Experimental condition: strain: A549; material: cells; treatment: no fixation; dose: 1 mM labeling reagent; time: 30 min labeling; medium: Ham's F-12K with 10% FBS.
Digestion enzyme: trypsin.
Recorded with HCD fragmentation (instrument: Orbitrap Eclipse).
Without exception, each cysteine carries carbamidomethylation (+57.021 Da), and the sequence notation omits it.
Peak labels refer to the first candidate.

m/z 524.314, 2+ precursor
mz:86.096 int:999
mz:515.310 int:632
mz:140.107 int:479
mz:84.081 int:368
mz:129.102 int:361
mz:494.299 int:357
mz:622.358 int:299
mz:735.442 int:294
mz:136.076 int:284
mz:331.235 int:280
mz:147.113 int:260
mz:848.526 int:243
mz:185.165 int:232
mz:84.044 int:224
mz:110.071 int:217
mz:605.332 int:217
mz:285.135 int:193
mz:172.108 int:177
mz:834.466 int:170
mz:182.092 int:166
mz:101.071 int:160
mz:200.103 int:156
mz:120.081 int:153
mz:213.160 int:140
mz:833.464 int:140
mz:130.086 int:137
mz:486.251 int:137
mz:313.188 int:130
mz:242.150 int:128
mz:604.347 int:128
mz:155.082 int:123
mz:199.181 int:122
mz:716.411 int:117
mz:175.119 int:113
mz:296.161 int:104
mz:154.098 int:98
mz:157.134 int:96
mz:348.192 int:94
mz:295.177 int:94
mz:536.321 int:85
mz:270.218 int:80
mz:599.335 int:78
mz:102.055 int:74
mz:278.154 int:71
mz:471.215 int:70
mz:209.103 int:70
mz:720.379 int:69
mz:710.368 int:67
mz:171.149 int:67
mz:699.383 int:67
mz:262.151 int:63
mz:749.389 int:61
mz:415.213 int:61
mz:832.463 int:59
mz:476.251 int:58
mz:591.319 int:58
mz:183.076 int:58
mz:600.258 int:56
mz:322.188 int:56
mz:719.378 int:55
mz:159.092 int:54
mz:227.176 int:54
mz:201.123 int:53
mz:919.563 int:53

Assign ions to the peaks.
147.113: y(1) +K
622.358: y(5)
735.442: y(6) +L
919.563: y(8) +LA
242.150: b(2) +QL
313.188: b(3) +A
129.102: y(1)-H2O
130.086: y(1)-NH3
604.347: y(5)-H2O
605.332: y(5)-NH3
295.177: b(3)-H2O
296.161: b(3)-NH3
101.071: a(1)
515.310: p-H2O²⁺
476.251: internal AEKF
84.044: Imm-E-H2O
84.081: Imm-K-NH3
86.096: Imm-L/I
102.055: Imm-E
120.081: Imm-F

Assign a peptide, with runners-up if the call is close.
QLALAEKFK
Estimated probability: 98%
Looks chimeric with: FHWEQDQIAHMK (3+, m/z 523.92): y(2) 278.154, b(2) 285.135, y(3) 415.213, b(3) 471.215, y(4) 486.251, y(5) 599.335, b(4) 600.258